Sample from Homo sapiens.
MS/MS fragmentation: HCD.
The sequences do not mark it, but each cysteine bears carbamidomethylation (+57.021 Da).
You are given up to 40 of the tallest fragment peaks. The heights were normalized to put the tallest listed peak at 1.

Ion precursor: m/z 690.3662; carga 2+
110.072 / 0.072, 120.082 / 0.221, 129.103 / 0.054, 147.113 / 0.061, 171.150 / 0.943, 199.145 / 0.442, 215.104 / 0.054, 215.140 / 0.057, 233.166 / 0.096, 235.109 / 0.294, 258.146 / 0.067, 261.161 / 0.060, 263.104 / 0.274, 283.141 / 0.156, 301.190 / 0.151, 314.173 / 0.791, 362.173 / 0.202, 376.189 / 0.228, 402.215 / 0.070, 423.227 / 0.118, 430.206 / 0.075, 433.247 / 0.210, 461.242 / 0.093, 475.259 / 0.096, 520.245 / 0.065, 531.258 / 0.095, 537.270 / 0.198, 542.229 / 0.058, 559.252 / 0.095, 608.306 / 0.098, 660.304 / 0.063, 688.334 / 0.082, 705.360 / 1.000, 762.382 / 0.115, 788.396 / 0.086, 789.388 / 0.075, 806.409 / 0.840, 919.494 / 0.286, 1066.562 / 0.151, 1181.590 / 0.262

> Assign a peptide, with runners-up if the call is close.
VVDFITPANFEK 99%

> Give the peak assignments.
120.082 (F immonium); 129.103 (y(1)-H2O+); 147.113 (y(1)+); 171.150 (a(2)+); 199.145 (b(2)+); 215.104 (int(VD)); 215.140 (int(IT)); 233.166 (int(FI-CO)); 235.109 (int(DF-CO)); 258.146 (y(2)-H2O+); 261.161 (int(FI)); 263.104 (int(DF)); 283.141 (int(PAN)); 314.173 (b(3)+); 362.173 (int(VDF)); 376.189 (int(DFI)); 423.227 (y(3)+); 433.247 (a(4)+); 461.242 (b(4)+); 475.259 (int(VDFI)); 520.245 (y(4)-NH3+); 537.270 (y(4)+); 559.252 (int(PANFE)); 608.306 (y(5)+); 688.334 (y(6)-NH3+); 705.360 (y(6)+); 788.396 (y(7)-H2O+); 789.388 (y(7)-NH3+); 806.409 (y(7)+); 919.494 (y(8)+); 1066.562 (y(9)+); 1181.590 (y(10)+)

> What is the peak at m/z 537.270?
Ion y(4)+ is the peak at m/z 537.270: the last 4 residues (NFEK), charge 1+.

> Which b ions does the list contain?
b2, b3 and b4.

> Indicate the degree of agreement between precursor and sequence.
The calculated m/z equals 690.3639; accordingly, the error equals +3.3 ppm.

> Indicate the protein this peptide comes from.
Zinc finger and BTB domain-containing protein 39 (ZBTB39, O15060), residues 71 to 82.